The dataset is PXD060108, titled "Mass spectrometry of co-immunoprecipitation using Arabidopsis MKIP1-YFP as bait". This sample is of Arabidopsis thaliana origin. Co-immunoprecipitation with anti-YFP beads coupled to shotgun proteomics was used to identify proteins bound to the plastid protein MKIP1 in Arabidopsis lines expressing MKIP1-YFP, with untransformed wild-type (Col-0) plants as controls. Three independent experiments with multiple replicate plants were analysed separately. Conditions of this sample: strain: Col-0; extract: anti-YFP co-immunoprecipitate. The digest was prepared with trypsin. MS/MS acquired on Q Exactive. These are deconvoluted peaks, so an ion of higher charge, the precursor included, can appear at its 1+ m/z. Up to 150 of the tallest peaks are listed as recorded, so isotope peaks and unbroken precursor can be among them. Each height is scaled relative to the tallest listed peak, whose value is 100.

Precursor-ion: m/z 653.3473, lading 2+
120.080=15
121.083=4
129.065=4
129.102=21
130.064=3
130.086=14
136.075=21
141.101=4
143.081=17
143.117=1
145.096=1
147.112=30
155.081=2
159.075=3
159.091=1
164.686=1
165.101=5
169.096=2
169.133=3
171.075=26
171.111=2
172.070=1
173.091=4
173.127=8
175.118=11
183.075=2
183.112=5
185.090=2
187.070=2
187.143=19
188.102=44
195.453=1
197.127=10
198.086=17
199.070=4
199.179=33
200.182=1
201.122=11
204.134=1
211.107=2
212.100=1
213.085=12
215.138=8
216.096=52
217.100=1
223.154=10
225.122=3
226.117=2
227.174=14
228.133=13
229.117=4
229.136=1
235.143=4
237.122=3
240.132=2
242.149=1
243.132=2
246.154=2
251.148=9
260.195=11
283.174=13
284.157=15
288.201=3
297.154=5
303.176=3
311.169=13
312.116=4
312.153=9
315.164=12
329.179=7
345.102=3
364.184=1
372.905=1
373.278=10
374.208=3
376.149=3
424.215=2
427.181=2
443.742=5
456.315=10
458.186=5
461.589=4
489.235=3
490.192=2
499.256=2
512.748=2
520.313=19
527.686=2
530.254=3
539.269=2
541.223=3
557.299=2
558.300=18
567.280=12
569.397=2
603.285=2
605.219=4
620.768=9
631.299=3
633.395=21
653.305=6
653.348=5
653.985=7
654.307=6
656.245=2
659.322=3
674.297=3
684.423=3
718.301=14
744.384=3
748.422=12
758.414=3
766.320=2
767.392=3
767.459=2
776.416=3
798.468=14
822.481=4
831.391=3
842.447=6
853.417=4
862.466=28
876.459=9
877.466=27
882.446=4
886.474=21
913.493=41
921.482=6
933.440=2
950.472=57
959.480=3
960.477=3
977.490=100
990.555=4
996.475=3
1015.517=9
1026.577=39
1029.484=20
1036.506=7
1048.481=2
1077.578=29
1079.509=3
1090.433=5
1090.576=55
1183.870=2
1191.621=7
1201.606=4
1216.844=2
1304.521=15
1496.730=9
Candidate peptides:
1. NTLDNDIM[+15.9949]LIK [high, 90%]
Modifications: oxidation on M8 | Elemental formula: C55H96N14O20S | Calculated monoisotopic mass: 1304.6646 Da | Explained intensity: 44% | Bonds covered: 10 of 10 | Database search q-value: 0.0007 | Protein: Trypsin (P00761) | Organism: Sus scrofa | Neutral mass: 1304.680 Da | Order not shown by the fragments: none
Explained peaks: 129.102 = y(1)-18, 130.086 = y(1)-17, 147.112 = y(1), 188.102 = a(2), 198.086 = b(2)-18, 199.070 = b(2)-17, 216.096 = b(2), 217.100 = b(2)+i, 260.195 = y(2), 311.169 = b(3)-18, 312.153 = b(3)-17, 329.179 = b(3), 345.102 = int DND, 373.278 = y(3), 374.208 = int IM[+15.9949]L, 376.149 = int DIM[+15.9949], 427.181 = b(4)-17, 456.315 = y(4)-64, 458.186 = int LDND, 489.235 = int DIM[+15.9949]L, 490.192 = int NDIM[+15.9949], 520.313 = y(4), 541.223 = b(5)-17, 569.397 = y(5)-64, 633.395 = y(5), 656.245 = b(6)-17, 684.423 = y(6)-64, 748.422 = y(6), 798.468 = y(7)-64, 862.466 = y(7), 913.493 = y(8)-64, 959.480 = y(8)-18, 960.477 = y(8)-18+i, 977.490 = y(8), 1026.577 = y(9)-64, 1090.576 = y(9), 1191.621 = y(10)